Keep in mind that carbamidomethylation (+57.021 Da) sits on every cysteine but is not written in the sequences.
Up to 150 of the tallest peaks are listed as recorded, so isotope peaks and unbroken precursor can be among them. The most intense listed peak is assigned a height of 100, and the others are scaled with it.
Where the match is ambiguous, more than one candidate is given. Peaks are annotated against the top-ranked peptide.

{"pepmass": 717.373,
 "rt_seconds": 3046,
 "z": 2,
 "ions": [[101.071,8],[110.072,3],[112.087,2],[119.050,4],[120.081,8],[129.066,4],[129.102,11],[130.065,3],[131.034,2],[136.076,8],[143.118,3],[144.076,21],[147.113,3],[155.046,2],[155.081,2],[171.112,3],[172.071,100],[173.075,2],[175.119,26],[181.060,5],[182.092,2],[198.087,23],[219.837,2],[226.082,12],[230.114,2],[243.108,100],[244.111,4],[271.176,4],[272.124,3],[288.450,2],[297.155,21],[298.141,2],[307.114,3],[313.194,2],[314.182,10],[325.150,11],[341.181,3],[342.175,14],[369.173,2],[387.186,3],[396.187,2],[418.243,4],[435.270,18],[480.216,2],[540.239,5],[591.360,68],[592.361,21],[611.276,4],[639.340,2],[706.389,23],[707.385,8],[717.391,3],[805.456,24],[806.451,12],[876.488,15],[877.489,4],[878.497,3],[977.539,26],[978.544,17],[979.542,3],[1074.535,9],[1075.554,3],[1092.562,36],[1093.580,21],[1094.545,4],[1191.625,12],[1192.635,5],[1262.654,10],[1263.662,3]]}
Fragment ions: 101.071 Imm-Q | 112.087 Imm-R-NH3 | 120.081 Imm-F | 143.118 int(AV-CO) | 144.076 a1 | 171.112 int(AV) | 172.071 b1 | 173.075 b1+i | 175.119 y1 | 226.082 b2-NH3 | 243.108 b2 | 244.111 b2+i | 271.176 y2-NH3 | 272.124 int(VDG) | 314.182 a3 | 325.150 b3-NH3 | 342.175 b3 | 387.186 int(AVDT) | 418.243 y3-NH3 | 435.270 y3 | 540.239 b5-H2O | 591.360 y5 | 592.361 y5+i | 611.276 b6-H2O | 706.389 y6 | 805.456 y7 | 876.488 y8 | 877.489 y8+i | 878.497 y8+2i | 977.539 y9 | 978.544 y9+i | 979.542 y9+2i | 1075.554 y10-NH3 | 1092.562 y10 | 1191.625 y11 | 1192.635 y11+i
Rank 1: [Carbamyl]-QAVDTAVDGVFIR
Confidence: 99%
Modified residues: carbamylation on the N-terminus | Calculated mass: 1432.7310 Da | Explained intensity: 77% | Bonds covered: 10 of 12 | Source protein: Inter-alpha-trypsin inhibitor heavy chain H1 (ITIH1, P19827) | Taxon: Homo sapiens | Order taken from the database: G9-V10, F11-I12

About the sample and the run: Sampled organism(s): Homo sapiens. Experimental condition: material: lung tissue; clinical group: lung squamous cell carcinoma tumor; method: label-free LC-MS/MS, Q Exactive, basic reversed-phase fractionation; fraction: bRPLC fraction 12. Digestion: trypsin. MS2 fragmentation method: HCD.